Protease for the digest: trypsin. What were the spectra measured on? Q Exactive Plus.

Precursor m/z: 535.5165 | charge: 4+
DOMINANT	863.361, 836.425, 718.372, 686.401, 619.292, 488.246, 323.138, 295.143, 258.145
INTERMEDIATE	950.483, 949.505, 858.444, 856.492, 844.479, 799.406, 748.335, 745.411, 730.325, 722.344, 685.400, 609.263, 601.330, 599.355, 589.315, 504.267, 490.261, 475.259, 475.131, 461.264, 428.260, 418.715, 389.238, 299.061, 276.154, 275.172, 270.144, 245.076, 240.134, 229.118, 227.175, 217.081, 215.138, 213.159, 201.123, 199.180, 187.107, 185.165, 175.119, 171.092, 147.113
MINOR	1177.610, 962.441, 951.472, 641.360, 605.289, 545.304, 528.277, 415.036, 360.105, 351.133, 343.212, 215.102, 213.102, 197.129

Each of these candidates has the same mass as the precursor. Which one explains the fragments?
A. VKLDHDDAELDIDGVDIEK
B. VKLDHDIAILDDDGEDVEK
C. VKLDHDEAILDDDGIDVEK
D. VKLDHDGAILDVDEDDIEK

D; VKLDHDGAILDVDEDDIEK.

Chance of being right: 98%
Identified fragments:
| m/z | ion |
|---|---|
| 147.113 | y1+ |
| 258.145 | y2-H2O+ |
| 276.154 | y2+ |
| 360.105 | DED internal |
| 389.238 | y3+ |
| 418.715 | b8++ |
| 475.131 | DEDD internal |
| 475.259 | b9++ |
| 504.267 | y4+ |
| 589.315 | b11++ |
| 619.292 | y5+ |
| 730.325 | y6-H2O+ |
| 748.335 | y6+ |
| 836.425 | b8+ |
| 863.361 | y7+ |
| 949.505 | b9+ |
| 962.441 | y8+ |
| 1177.610 | b11+ |